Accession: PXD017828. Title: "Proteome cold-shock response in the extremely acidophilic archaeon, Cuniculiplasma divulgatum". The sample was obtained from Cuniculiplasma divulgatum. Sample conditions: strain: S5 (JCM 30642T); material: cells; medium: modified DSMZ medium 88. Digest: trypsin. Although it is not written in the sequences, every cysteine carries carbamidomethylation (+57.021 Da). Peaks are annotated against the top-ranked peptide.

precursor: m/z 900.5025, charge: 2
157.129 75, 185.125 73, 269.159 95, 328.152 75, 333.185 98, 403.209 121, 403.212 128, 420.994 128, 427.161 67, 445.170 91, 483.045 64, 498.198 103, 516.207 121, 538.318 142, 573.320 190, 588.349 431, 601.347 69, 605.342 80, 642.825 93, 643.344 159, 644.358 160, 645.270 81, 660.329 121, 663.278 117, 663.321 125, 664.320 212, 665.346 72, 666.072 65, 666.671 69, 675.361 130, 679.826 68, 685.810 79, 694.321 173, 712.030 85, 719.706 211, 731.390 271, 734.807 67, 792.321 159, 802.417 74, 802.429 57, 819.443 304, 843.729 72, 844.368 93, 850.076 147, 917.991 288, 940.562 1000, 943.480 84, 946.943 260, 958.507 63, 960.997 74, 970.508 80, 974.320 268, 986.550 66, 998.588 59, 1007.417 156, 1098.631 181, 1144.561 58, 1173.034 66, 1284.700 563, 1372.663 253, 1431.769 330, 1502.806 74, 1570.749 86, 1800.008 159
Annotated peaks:
- 403.212: y3
- 573.320: y5
- 644.358: y6
- 731.390: y7
- 802.429: y8
- 986.550: y10
- 998.588: b11
- 1800.008: precursor
ID: IASLTAASVALASAGIPMR
Estimated confidence: 0.90
Modified residues: none
Chemical formula: C78H138N22O24S
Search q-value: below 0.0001
Protein match: Exosome complex component Rrp41 (rrp41, A0A1R4A5I2)
Location: 137-155
Species: Cuniculiplasma divulgatum
Neutral mass: 1798.990 Da
Stretches of unproven order: I1-V9, A10-L11, G15-I16, P17-R19